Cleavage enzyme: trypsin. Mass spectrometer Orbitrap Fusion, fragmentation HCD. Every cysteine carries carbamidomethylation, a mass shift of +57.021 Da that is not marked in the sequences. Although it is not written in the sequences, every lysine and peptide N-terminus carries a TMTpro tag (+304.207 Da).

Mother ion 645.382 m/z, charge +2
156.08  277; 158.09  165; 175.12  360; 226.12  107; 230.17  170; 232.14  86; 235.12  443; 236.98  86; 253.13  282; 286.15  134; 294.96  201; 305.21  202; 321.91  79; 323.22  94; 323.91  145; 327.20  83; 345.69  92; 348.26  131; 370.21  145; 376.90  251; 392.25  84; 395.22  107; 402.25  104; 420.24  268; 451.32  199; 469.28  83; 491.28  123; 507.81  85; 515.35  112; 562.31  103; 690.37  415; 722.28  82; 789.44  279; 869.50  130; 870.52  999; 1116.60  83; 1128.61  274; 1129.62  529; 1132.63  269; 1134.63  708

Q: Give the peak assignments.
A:
175.12 → y1 +R
232.14 → y2 +G
402.25 → y4 +VA
870.52 → y9
420.24 → b1 +D
491.28 → b2 +A
562.31 → b3 +A
690.37 → b4 +Q
789.44 → b5 +V
158.09 → y1-NH3
286.15 → y3-NH3
392.25 → a1
327.20 → int. QVV
370.21 → int. AAQV
305.21 → intact tag

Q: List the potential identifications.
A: DAAQVVVAGR - firm

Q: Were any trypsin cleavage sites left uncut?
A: None.